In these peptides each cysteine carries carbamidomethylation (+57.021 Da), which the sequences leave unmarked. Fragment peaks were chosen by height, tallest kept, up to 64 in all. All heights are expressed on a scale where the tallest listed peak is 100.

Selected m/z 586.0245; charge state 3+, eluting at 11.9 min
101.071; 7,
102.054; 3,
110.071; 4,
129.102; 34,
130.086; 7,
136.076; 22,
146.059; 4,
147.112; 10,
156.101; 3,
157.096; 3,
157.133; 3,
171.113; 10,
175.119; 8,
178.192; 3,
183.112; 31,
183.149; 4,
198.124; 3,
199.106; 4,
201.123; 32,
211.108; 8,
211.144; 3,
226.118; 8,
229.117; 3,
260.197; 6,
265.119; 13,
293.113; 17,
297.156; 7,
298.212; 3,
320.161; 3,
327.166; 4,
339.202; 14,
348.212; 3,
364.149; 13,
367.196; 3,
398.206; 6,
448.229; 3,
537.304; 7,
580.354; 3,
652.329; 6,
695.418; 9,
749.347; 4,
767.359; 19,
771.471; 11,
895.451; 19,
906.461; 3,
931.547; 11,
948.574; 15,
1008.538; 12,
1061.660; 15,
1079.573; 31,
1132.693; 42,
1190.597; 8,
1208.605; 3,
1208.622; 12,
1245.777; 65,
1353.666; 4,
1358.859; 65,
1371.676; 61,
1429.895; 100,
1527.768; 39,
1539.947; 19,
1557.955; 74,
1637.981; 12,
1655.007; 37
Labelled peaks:
175.119: y1
348.212: y7(2+)
948.574: y9
1132.693: y11
1245.777: y12
1358.859: y13
1429.895: y14
1557.955: y15
1655.007: y16
199.106: b2
327.166: b3
398.206: b4
931.547: y9-17
1637.981: y16-17
171.113: a2
580.354: precursor-17(3+)
129.102: GV-28 internal
157.096: GV internal
183.149: IP-28 internal
198.124: PQ-28 internal
211.144: IP internal
226.118: PQ internal
297.156: PQA internal
298.212: ALL internal
101.071: imm Q
Best candidate: TPQALLAIPRPPGGVLR, 99%
Formula: C80H138N24O20; Theoretical neutral mass: 1755.0519 Da; Precursor error: -0.1 ppm; Matched intensity: 52%; Bonds covered: 9 of 16; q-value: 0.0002; Observed mass: 1755.052 Da

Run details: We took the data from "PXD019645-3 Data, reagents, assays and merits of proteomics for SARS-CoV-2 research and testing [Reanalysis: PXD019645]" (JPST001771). Sample conditions: material: cells. Proteins were subjected to digestion with trypsin. Data were collected on Orbitrap Fusion Lumos.